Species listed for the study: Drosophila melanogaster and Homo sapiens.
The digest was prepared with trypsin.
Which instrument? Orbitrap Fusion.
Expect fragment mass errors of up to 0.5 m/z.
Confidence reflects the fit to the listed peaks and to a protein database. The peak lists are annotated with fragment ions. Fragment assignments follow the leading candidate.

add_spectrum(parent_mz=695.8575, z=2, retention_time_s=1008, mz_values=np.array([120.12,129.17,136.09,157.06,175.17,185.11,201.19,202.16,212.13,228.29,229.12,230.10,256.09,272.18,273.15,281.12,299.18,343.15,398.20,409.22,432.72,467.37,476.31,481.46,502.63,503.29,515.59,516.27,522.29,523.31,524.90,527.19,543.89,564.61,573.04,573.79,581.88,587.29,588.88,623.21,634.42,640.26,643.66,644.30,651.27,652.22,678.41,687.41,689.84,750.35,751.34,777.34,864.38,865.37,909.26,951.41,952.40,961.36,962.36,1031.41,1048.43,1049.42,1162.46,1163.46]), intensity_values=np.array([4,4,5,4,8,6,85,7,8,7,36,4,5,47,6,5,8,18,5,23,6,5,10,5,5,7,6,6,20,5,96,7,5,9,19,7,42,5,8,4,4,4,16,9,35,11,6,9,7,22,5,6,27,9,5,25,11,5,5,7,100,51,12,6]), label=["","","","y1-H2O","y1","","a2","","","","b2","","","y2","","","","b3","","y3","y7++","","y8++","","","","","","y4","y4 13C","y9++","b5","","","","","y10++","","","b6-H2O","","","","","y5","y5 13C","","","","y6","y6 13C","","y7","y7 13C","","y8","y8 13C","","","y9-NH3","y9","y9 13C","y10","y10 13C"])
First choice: DINPSNVELHPR (secure, 99%)
Chemical formula: C59H95N19O20
Calculated monoisotopic mass: 1389.7001 Da
Backbone bonds with an ion: 10 of 11
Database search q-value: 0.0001
Neutral mass: 1389.700 Da
Order not shown by the fragments: D1-I2